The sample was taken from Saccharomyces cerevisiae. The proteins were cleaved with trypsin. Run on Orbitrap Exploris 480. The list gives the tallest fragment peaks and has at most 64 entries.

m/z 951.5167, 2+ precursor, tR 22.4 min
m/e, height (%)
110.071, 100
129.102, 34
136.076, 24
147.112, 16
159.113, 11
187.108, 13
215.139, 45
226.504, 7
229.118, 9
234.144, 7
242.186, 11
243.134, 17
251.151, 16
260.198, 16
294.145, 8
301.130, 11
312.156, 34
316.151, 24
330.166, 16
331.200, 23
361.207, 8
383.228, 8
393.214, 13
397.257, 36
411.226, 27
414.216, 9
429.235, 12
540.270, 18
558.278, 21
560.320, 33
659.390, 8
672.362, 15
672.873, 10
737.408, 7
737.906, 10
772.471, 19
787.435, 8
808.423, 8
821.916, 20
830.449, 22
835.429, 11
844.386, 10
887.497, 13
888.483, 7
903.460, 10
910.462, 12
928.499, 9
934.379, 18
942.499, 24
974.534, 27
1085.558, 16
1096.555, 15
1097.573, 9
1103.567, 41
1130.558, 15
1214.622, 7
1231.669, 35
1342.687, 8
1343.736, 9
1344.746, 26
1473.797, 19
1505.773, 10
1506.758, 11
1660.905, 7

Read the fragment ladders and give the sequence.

Precursor m/z 951.5167, charge 2+, neutral mass 1901.019 Da.

y ladder, read from the C-terminal end, beginning with water plus a proton (19.018):
y1 147.112: +128.094 = K
y2 260.198: +113.086 = L/I
y3 397.257: +137.059 = H
y4 560.320: +163.063 = Y
y5 659.390: +99.070 = V
y6 772.471: +113.081 = L/I
y7 887.497: +115.026 = D
y8 974.534: +87.037 = S
y9 1103.567: +129.033 = E
y10 1231.669: +128.102 = K
y11 1344.746: +113.077 = L/I
y12 1473.797: +129.051 = E
What remains between the final y ion and the whole peptide (MH+)? 428.23 = a gap, not read here

b series, N-terminal residue first, counted from a proton (1.007):
b2 243.134: +242.127 = a gap that could be E + L/I, or K + N
b3 330.166: +87.032 = S
b4 429.235: +99.069 = V
b5 558.278: +129.043 = E
b? 928.499: +370.221 = a gap, not read here
b? 1130.558: +202.059 = a gap that could be A + M, or D + S
b? 1505.773: +375.215 = a gap, not read here
Difference between MH+ less water and the last b ion: 378.24 = a gap, not read here

Putting the steps together: (242.127 Da)SVELKESDLVYHLK. This is not a full sequence. L stands for leucine or isoleucine, which have the same mass.

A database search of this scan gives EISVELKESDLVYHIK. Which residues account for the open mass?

EI weighs 242.127, for the gap of 242.127.
Calculated mass 1901.015 Da; observed 1901.019 Da.

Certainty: 99%
Fragment annotation:
immonium H 110.07
y1-H2O 129.10
immonium Y 136.08
y1 147.11
SV-CO internal 159.11
SV internal 187.11
a2 215.14
VE internal 229.12
y2-H2O 242.19
b2 243.13
HI internal 251.15
y2 260.20
YH internal 301.13
b3-H2O 312.16
SVE internal 316.15
b3 330.17
y3 397.26
b4-H2O 411.23
YHI internal 414.22
b4 429.24
b5-H2O 540.27
b5 558.28
y4 560.32
y5 659.39
y11^2 672.87
y12^2 737.41
y12^2 13C 737.91
y6 772.47
b14^2 821.92
y14^2 830.45
y7 887.50
b8 928.50
precursor-H2O^2 942.50
y8 974.53
y9-H2O 1085.56
y9 1103.57
b10 1130.56
y10 1231.67
y11 1344.75
y12 1473.80
b13 1505.77